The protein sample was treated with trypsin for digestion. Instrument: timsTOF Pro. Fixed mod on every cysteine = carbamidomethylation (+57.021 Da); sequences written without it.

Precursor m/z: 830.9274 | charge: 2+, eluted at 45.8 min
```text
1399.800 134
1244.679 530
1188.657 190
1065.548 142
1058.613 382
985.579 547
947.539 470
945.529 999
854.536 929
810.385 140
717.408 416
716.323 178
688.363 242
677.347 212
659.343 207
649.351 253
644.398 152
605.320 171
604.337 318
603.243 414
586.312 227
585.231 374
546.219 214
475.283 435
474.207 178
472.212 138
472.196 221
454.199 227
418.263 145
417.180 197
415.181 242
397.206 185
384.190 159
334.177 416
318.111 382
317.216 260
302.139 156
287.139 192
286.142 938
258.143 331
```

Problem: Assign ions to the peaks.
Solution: y3 (317.216) | y4 (418.263) | y5 (475.283) | y6 (604.337) | y7 (717.408) | y9 (945.529) | y10 (1058.613) | y12 (1244.679) | y13++ (688.363) | b3 (286.142) | b4 (417.180) | b5 (474.207) | b6 (603.243) | b7 (716.323) | y6-H2O (586.312) | b6-H2O (585.231) | a3 (258.143) | int. MGE (318.111) | int. GEID (415.181)

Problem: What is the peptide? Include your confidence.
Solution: {"DGLMGEIDIIEGTLGK": 0.99}
Apparently also in the isolation window: YVAETLMPLVLDLGK, charge 2, m/z 831.46; its peaks: b3 (334.177) | y6 (644.398) | b6 (677.347) | y8 (854.536) | y9 (985.579)